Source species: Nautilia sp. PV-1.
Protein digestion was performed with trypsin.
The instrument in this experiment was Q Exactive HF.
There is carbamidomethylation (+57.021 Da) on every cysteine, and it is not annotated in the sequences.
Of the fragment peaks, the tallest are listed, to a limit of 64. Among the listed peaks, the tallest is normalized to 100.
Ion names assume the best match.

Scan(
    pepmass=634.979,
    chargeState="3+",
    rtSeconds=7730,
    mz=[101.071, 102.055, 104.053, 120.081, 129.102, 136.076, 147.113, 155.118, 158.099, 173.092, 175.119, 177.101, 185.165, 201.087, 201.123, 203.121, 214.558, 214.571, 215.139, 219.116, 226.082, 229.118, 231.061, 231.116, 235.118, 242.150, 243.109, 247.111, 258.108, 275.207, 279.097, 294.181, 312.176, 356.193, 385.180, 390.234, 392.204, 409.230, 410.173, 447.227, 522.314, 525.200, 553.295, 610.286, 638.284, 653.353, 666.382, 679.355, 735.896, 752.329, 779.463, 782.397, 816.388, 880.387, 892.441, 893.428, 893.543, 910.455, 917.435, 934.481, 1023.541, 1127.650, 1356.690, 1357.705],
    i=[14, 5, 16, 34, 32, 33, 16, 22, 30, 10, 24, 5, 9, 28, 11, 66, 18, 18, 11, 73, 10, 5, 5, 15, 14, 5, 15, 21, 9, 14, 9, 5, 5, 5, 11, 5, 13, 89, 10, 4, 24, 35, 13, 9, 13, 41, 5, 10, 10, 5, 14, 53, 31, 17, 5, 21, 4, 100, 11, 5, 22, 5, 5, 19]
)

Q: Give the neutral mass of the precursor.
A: 1901.915 Da; that is (m/z − 1.00728) times 3.

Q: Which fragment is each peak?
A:
910.46,y7
409.23,y3
219.12,a2
782.40,y6
653.35,y5
525.20,b4
136.08,Imm-Y
816.39,b7-CH4SO
522.31,y4
175.12,y1
1023.54,y8
893.43,y7-NH3
247.11,b2
880.39,b7
104.05,Imm-M
243.11,internal NQ
101.07,Imm-Q
235.12,internal PH
392.20,y3-NH3
638.28,b5
201.12,internal DI-CO
410.17,b3
258.11,internal QE
610.29,a5
279.10,internal YD
752.33,b6
312.18,y2
892.44,y7-H2O
242.15,internal QI
102.06,Imm-E
356.19,internal INQ
229.12,internal DI

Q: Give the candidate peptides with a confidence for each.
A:
  M[Oxidation]VYDINQIQEMLPHR	0.99